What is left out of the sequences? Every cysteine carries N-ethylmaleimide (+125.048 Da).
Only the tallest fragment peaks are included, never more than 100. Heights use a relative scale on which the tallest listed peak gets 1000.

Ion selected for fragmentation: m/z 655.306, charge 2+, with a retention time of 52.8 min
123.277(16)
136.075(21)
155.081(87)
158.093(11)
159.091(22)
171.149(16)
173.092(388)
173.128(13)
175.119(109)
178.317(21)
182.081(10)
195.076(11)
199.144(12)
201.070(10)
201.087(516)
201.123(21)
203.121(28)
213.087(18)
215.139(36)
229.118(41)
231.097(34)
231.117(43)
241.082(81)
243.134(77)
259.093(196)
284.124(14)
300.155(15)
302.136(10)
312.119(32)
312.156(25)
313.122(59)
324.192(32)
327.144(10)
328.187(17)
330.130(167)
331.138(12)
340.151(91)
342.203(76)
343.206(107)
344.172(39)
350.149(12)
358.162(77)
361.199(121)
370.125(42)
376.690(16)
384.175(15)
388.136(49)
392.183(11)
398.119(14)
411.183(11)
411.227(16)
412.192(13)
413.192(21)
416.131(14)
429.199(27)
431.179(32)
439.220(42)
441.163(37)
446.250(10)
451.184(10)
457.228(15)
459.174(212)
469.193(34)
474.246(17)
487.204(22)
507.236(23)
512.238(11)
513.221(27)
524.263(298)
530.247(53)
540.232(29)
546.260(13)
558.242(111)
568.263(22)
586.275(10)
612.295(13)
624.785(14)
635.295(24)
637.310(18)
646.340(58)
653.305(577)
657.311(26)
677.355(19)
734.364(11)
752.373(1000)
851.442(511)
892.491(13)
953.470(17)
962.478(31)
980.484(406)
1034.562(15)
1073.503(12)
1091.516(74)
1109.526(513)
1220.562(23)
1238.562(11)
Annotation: y1 +R at 175.119; y2 +W at 361.199; y3 +Y at 524.263; y4 +E at 653.305; y5 +V at 752.373; y5++ at 376.690; y6 +V at 851.442; y7 +E at 980.484; y8 +E at 1109.526; y9 +E at 1238.562; b2 +AE at 201.087; b3 +E at 330.130; b4 +E at 459.174; b5 +V at 558.242; b6 +V at 657.311; y1-NH3 at 158.093; y2-NH3 at 344.172; y3-NH3 at 507.236; y4-H2O at 635.295; y5-H2O at 734.364; y7-H2O at 962.478; y8-H2O at 1091.516; y8-H2O++ at 546.260; y9-H2O at 1220.562; b3-H2O at 312.119; b4-H2O at 441.163; b5-H2O at 540.232; a2 at 173.092; a3 at 302.136; a4 at 431.179; a5 at 530.247; int(VV-CO) at 171.149; int(VV) at 199.144; int(EV-CO) at 201.123; int(EV) at 229.118; int(EE-CO) at 231.097; int(EE-H2O) at 241.082; int(EE) at 259.093; int(EVV) at 328.187; int(EEV-H2O) at 340.151; int(YW) at 350.149; int(EEV) at 358.162; int(EEE-H2O) at 370.125; int(EEE) at 388.136; int(VEY) at 392.183; int(EEVV) at 457.228; int(EEEV) at 487.204; imm Y at 136.075; imm W at 159.091
Assignment: AEEEVVEYWR
ID confidence: very high, 99%
Not ruled out: none close
Modifications: none | Elemental formula: C59H84N14O20 | Calculated mass: 1308.5986 Da | Share of listed intensity explained: 84% | Bonds covered: 9 of 9 | Measured neutral mass: 1308.597 Da | Order not shown by the fragments: none

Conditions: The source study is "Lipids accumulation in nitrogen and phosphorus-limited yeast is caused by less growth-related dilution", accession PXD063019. The study's record names Yarrowia lipolytica and Rhodotorula toruloides. The peptides result from digestion with trypsin. The method of fragmentation was HCD.